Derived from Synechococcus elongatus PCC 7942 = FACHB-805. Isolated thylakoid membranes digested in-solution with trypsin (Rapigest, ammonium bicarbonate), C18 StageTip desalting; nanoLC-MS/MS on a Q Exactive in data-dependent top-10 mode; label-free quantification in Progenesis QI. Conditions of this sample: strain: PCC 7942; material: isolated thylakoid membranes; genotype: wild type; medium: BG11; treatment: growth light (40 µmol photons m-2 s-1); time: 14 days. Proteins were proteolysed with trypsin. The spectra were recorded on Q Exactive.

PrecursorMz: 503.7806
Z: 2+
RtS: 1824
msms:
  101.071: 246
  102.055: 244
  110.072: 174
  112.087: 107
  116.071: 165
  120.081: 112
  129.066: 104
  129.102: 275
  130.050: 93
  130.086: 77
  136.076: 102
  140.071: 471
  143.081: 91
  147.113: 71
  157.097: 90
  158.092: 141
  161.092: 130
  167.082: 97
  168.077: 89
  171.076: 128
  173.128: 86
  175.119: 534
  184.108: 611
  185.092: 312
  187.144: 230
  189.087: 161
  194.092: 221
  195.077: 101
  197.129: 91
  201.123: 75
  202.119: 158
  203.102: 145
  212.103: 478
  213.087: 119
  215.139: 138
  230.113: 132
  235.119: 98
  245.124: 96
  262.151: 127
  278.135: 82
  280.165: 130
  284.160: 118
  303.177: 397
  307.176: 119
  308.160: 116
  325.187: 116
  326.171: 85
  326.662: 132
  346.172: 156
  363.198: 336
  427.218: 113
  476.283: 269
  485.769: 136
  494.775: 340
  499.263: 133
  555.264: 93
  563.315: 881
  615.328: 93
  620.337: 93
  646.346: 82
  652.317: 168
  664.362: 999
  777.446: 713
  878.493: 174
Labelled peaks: y1 +R (175.12), y2 +S (262.15), y3 +T (363.20), y4 +I (476.28), y5 +S (563.32), y6 +T (664.36), y7 +L (777.45), y8 +T (878.49), b2 +QT (230.11), y1-17 (158.09), y2-17 (245.12), y3-17 (346.17), y6-18 (646.35), b2-18 (212.10), b2-17 (213.09), b3-18 (325.19), b3-17 (326.17), b4-17 (427.22), a1 (101.07), a2 (202.12), prec-18(2+) (494.78), internal TS-28 (161.09), internal TS-18 (171.08), internal SI-28 (173.13), internal TL-28 (187.14), internal TS (189.09), internal TL-18 (197.13), internal SI (201.12), internal TL (215.14), imm(R-17) (112.09)
Best hit: QTLTSITSR 0.99
Modifications: none
Chemical formula: C41H75N13O16
Theoretical neutral mass: 1005.5455 Da
Mass error: +1.2 ppm
Intensity explained: 57%
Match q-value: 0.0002
Source protein: UDP-N-acetylglucosamine 2-epimerase (non-hydrolyzing) (Synpcc7942_0552, Q31QT5)
Location: 70-78
Organism: Synechococcus elongatus
Observed mass: 1005.547 Da
Stretches of unproven order: none